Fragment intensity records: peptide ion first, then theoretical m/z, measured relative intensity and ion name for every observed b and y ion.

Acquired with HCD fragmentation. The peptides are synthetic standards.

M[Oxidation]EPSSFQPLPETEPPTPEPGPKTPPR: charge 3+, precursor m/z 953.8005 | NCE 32
175.119 3 "y1"
272.172 2 "y2"
277.085 16 "b2"
348.214 2 "y6++"
369.224 17 "y3"
374.138 3 "b3"
376.724 2 "y7++"
425.251 21 "y8++"
461.170 3 "b4"
470.272 4 "y4"
489.772 1 "y9++"
538.298 13 "y10++"
588.822 3 "y11++"
637.349 4 "y12++"
685.875 100 "y13++"
695.271 4 "b6"
695.420 3 "y6"
750.396 1 "y14++"
752.441 1 "y7"
800.920 2 "y15++"
823.329 11 "b7"
849.494 31 "y8"
865.441 1 "y16++"
913.968 29 "y17++"
920.382 1 "b8"
970.510 3 "y18++"
1019.036 21 "y19++"
1033.466 5 "b9"
1075.589 25 "y10"
1083.066 1 "y20++"
1156.600 2 "y21++"
1176.637 4 "y11"
1195.565 2 "b22++"
1200.116 1 "y22++"
1243.632 2 "y23++"
1259.561 1 "b11"
1273.690 13 "y12"
1292.158 9 "y24++"
1370.743 38 "y13"
1489.651 1 "b13"
1499.785 3 "y14"
1600.833 3 "y15"
1729.875 1 "y16"
1826.928 6 "y17"
1940.012 1 "y18"

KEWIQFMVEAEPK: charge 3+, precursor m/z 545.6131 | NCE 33
147.113 6 "y1"
187.108 1 "y3++"
244.166 100 "y2"
258.145 8 "b2"
279.158 1 "b4++"
336.682 4 "y6++"
343.187 10 "b5++"
373.208 4 "y3"
402.202 2 "y7++"
416.721 3 "b6++"
444.245 31 "y4"
475.736 1 "y8++"
482.241 1 "b7++"
531.776 1 "b8++"
557.308 33 "b4"
573.288 60 "y5"
672.356 82 "y6"
685.367 37 "b5"
803.397 28 "y7"
832.435 45 "b6"
950.465 21 "y8"
963.476 14 "b7"
1062.544 2 "b8"
1078.524 1 "y9"
1191.587 1 "b9"
1191.608 1 "y10"

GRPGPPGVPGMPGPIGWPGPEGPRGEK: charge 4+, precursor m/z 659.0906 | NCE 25
147.113 1 "y1"
214.130 1 "b2"
233.132 1 "b5++"
281.658 2 "b6++"
310.169 4 "b7++"
322.180 1 "y6++"
359.703 26 "b8++"
368.204 1 "b4"
408.230 4 "b9++"
435.227 2 "y8++"
436.741 8 "b10++"
465.257 1 "b5"
489.278 2 "y4"
492.925 11 "y14+++"
502.261 31 "b11++"
511.932 1 "y15+++"
512.265 15 "y10++"
544.283 76 "y16+++"
550.787 3 "b12++"
579.298 3 "b13++"
586.331 1 "y5"
587.963 5 "y17+++"
605.304 2 "y11++"
619.331 15 "b7"
627.824 1 "b14++"
633.815 6 "y12++"
639.321 90 "y19+++"
643.352 2 "y6"
672.344 1 "y20+++"
712.877 1 "b16++"
718.399 65 "b8"
738.883 11 "y14++"
756.053 1 "y23+++"
767.394 13 "y15++"
805.917 1 "b17++"
807.411 2 "y25+++"
815.920 100 "y16++"
869.448 1 "y8"
872.474 10 "b10"
881.441 4 "y17++"
909.951 6 "y18++"
926.469 2 "y9"
958.478 29 "y19++"
1003.514 23 "b11"
1023.522 6 "y10"
1024.512 4 "b22++"
1036.523 1 "y21++"
1157.588 1 "b13"
1266.623 1 "y12"

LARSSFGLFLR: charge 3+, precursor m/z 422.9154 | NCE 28
175.119 24 "y1"
218.139 8 "y3++"
288.203 26 "y2"
435.271 100 "y3"
515.294 18 "b5"
541.809 9 "y9++"
548.355 18 "y4"
577.327 48 "y10++"
605.377 50 "y5"
662.362 7 "b6"
719.383 57 "b7"
832.468 13 "b8"

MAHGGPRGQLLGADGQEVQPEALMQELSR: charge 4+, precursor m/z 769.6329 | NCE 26
175.119 6 "y1"
262.151 12 "y2"
298.145 16 "b9+++"
340.144 7 "b3"
375.235 5 "y3"
382.192 2 "y6++"
382.685 1 "b8++"
397.165 2 "b4"
446.714 1 "b9++"
454.187 1 "b5"
454.563 2 "b14+++"
473.570 7 "b15+++"
503.256 6 "b10++"
504.278 9 "y4"
516.256 8 "b16+++"
559.271 23 "b17+++"
559.798 13 "b11++"
587.300 73 "y10++"
588.309 29 "b12++"
592.293 3 "b18+++"
623.827 17 "b13++"
632.336 17 "y5"
651.330 4 "y11++"
681.341 29 "b14++"
709.852 16 "b15++"
710.345 13 "b21+++"
734.024 7 "b22+++"
763.377 25 "y6"
765.385 17 "y13++"
773.881 43 "b16++"
838.402 100 "b17++"
876.461 13 "y7"
887.936 29 "b18++"
947.498 11 "y8"
951.966 28 "b19++"
1005.505 2 "b10"
1076.541 4 "y9"
1100.532 8 "b22++"
1118.589 4 "b11"
1157.074 2 "b23++"
1173.593 70 "y10"
1175.610 18 "b12"
1246.647 2 "b13"
1286.623 2 "b25++"
1301.652 9 "y11"

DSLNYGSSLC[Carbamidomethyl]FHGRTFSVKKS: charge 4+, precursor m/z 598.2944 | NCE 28
106.050 28 "y1"
203.066 30 "b2"
234.145 14 "y2"
316.150 7 "b3"
362.240 4 "y3"
430.193 13 "b4"
485.250 5 "y12+++"
505.293 7 "y9++"
522.945 6 "y13+++"
551.956 10 "y14+++"
573.823 7 "y10++"
580.966 21 "y15+++"
599.974 100 "y16+++"
647.357 12 "y11++"
654.328 77 "y17+++"
692.342 34 "y18+++"
727.372 17 "y12++"
730.037 13 "y19+++"
762.376 12 "b20+++"
783.914 13 "y13++"
827.430 22 "y14++"
870.946 10 "y15++"
899.457 44 "y16++"

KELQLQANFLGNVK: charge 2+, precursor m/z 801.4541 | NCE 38
147.113 100 "y1"
246.181 42 "y2"
258.145 26 "b2"
371.229 25 "b3"
417.246 63 "y4"
463.259 15 "b8++"
530.330 28 "y5"
536.793 13 "b9++"
612.372 20 "b5"
677.398 19 "y6"
811.467 14 "b7"
862.478 26 "y8"
925.510 17 "b8"
990.537 20 "y9"
1072.579 18 "b9"
1103.621 16 "y10"

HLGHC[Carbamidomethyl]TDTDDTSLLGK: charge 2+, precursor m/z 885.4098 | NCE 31
147.113 16 "y1"
204.134 100 "y2"
251.150 96 "b2"
317.218 76 "y3"
430.302 20 "y4"
576.722 16 "b10++"
618.382 16 "y6"
627.246 40 "b11++"
670.762 79 "b12++"
727.304 19 "b13++"
760.338 47 "y14++"
783.846 18 "b14++"
816.880 42 "y15++"
821.336 25 "b7"
1037.411 18 "b9"
1325.589 17 "y12"
1340.517 18 "b12"
1519.669 50 "y14"